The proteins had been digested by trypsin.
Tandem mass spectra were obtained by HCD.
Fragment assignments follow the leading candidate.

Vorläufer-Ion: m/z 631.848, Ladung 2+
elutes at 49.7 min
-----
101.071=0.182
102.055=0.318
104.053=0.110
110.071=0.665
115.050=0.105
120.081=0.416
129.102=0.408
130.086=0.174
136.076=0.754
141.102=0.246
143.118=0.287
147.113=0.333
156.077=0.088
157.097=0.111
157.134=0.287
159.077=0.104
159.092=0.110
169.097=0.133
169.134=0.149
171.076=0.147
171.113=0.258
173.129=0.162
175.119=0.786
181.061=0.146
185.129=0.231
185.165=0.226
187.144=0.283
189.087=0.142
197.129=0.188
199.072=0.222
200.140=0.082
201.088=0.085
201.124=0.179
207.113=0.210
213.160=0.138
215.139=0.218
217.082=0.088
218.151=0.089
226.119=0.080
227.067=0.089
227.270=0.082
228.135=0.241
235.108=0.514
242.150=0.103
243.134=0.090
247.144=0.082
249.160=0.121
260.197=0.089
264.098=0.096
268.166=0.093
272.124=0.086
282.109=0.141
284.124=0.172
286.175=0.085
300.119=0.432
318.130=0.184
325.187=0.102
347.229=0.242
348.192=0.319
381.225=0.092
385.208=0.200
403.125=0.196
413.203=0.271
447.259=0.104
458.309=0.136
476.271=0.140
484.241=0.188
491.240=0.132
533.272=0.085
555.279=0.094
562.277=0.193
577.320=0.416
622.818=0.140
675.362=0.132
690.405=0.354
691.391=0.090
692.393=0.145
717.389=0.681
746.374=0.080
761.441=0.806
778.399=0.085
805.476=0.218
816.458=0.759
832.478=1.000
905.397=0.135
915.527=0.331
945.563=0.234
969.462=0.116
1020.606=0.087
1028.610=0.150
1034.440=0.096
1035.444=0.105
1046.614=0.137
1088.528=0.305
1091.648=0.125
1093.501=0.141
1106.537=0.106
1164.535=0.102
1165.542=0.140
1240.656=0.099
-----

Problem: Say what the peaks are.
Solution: y1 +K (147.11); y2 +L (260.20); y3 +S (347.23); y4 +E (476.27); y5 +T (577.32); y6 +I (690.41); y7 +A (761.44); y7(2+) (381.23); y8 +A (832.48); y9 +L (945.56); y10 +T (1046.61); b2 +ES (217.08); b3 +T (318.13); y1-H2O (129.10); y1-NH3 (130.09); b2-H2O (199.07); b3-H2O (300.12); b4-H2O (413.20); b5-H2O (484.24); b6-H2O (555.28); a1 (102.06); a2 (189.09); TLA-H2O internal (268.17); TLA internal (286.18)

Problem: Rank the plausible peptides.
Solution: ESTLAAITESLK (99%)